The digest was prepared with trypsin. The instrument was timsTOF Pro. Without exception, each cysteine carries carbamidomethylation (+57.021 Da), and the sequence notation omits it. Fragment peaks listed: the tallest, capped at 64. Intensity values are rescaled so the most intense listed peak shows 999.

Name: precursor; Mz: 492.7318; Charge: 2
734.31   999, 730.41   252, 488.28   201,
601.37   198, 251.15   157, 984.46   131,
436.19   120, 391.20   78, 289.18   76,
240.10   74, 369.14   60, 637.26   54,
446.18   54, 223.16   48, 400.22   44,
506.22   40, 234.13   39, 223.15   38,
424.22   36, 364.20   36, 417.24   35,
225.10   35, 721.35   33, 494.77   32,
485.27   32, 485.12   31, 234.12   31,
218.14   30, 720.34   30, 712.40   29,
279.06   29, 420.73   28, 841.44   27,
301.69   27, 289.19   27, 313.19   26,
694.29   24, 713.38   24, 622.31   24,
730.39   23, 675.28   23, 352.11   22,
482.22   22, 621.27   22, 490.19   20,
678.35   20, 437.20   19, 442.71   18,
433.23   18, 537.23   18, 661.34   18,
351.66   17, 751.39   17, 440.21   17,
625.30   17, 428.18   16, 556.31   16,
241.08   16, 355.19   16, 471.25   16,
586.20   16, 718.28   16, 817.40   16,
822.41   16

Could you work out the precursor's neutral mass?
The m/z less the proton mass (1.00728), all multiplied by 2, is 983.449 Da.

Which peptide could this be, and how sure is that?
LHPMDSER (prob. 98%)

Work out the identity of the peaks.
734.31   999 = y6, 730.41   252 = n/a, 488.28   201 = n/a,
601.37   198 = n/a, 251.15   157 = b2, 984.46   131 = prec,
436.19   120 = y7^2+, 391.20   78 = y3, 289.18   76 = n/a,
240.10   74 = n/a, 369.14   60 = n/a, 637.26   54 = y5,
446.18   54 = n/a, 223.16   48 = a2, 400.22   44 = n/a,
506.22   40 = y4, 234.13   39 = n/a, 223.15   38 = n/a,
424.22   36 = n/a, 364.20   36 = n/a, 417.24   35 = n/a,
225.10   35 = n/a, 721.35   33 = n/a, 494.77   32 = n/a,
485.27   32 = n/a, 485.12   31 = n/a, 234.12   31 = n/a,
218.14   30 = n/a, 720.34   30 = n/a, 712.40   29 = n/a,
279.06   29 = n/a, 420.73   28 = n/a, 841.44   27 = n/a,
301.69   27 = n/a, 289.19   27 = n/a, 313.19   26 = n/a,
694.29   24 = n/a, 713.38   24 = n/a, 622.31   24 = n/a,
730.39   23 = n/a, 675.28   23 = n/a, 352.11   22 = n/a,
482.22   22 = n/a, 621.27   22 = n/a, 490.19   20 = n/a,
678.35   20 = n/a, 437.20   19 = n/a, 442.71   18 = n/a,
433.23   18 = n/a, 537.23   18 = n/a, 661.34   18 = n/a,
351.66   17 = n/a, 751.39   17 = n/a, 440.21   17 = n/a,
625.30   17 = n/a, 428.18   16 = n/a, 556.31   16 = n/a,
241.08   16 = n/a, 355.19   16 = n/a, 471.25   16 = n/a,
586.20   16 = n/a, 718.28   16 = n/a, 817.40   16 = n/a,
822.41   16 = n/a

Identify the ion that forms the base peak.
The peak at m/z 734.31 is y6: the last 6 residues (PMDSER), charge 1+.

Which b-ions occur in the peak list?
b2.

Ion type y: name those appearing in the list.
y3, y4, y5, y6 and y7.

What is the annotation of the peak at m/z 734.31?
Peak at m/z 734.31, assigned y6: the last 6 residues (PMDSER), charge 1+.